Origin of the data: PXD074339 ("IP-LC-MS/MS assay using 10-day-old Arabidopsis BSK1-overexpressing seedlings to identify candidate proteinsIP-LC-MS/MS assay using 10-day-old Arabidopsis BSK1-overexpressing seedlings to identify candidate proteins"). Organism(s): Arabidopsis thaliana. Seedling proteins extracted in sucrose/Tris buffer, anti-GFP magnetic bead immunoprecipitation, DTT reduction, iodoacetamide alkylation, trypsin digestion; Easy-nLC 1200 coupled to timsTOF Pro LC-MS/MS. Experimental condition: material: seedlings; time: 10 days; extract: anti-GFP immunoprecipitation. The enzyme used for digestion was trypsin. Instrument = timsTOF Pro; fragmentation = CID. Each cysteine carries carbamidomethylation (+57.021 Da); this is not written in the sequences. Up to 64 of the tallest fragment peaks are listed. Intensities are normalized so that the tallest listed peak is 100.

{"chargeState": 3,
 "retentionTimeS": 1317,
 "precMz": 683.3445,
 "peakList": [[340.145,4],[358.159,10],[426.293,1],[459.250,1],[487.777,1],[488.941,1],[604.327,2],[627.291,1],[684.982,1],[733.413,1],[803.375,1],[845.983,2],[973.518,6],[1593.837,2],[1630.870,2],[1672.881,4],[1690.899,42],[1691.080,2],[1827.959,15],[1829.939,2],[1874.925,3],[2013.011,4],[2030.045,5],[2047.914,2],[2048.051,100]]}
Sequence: GYHPETVYKPETSDIRR
Estimated probability: 90%
Alternatives: -
Theoretical neutral mass: 2047.0123 Da | Error: -0.3 ppm | Explained intensity: 35% | Bond coverage: 4 of 16 | Order not shown by the fragments: G1-Y2, E5-K9, P10-R17
Fragment matches: 973.518 is y8 | 1593.837 is y13 | 1690.899 is y14 | 1827.959 is y15 | 426.293 is y3-H2O | 1672.881 is y14-H2O | 340.145 is b3-H2O